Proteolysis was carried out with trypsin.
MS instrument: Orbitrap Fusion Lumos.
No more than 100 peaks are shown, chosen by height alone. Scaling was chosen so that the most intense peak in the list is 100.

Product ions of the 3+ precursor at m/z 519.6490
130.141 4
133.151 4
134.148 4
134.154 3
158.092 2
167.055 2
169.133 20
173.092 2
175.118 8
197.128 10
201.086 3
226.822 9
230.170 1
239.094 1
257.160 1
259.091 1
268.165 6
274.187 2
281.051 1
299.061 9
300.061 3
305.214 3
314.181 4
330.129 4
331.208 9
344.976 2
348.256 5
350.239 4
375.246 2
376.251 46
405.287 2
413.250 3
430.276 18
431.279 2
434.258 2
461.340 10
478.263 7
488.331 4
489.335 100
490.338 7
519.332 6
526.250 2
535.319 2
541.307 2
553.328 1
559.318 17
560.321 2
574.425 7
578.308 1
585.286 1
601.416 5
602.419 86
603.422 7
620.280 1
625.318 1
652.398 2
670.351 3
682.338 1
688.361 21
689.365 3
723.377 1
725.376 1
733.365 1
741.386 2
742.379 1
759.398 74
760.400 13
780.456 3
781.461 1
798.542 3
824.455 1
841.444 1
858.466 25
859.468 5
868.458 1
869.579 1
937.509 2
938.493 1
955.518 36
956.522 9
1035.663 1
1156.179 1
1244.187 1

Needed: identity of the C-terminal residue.
Residue: arginine (R).

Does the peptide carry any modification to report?
Yes, record a TMTpro tag on the N-terminus.

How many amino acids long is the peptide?
The peptide is 12 residues long.

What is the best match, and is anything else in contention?
(tmtpro)-AIIPVAEEVGVR (confident, 99%)

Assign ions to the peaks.
- 130.141: tag reporter
- 133.151: tag reporter
- 134.148: tag reporter
- 134.154: tag reporter
- 158.092: y1-NH3
- 169.133: int PV-CO
- 173.092: int AE-CO
- 175.118: y1
- 197.128: int PV
- 201.086: int AE
- 257.160: y2-NH3
- 259.091: int EE
- 268.165: int PVA
- 274.187: y2
- 305.214: whole tag
- 314.181: y3-NH3
- 330.129: int AEE
- 331.208: y3
- 348.256: a1
- 376.251: b1
- 413.250: y4-NH3
- 430.276: y4
- 431.279: y4 isotope
- 461.340: a2
- 478.263: y9 2+
- 489.335: b2
- 490.338: b2 isotope
- 526.250: int PVAEE
- 541.307: y5-H2O
- 559.318: y5
- 560.321: y5 isotope
- 574.425: a3
- 602.419: b3
- 603.422: b3 isotope
- 625.318: int PVAEEV
- 670.351: y6-H2O
- 688.361: y6
- 689.365: y6 isotope
- 741.386: y7-H2O
- 759.398: y7
- 760.400: y7 isotope
- 798.542: b5
- 841.444: y8-NH3
- 858.466: y8
- 859.468: y8 isotope
- 869.579: b6
- 937.509: y9-H2O
- 938.493: y9-NH3
- 955.518: y9
- 956.522: y9 isotope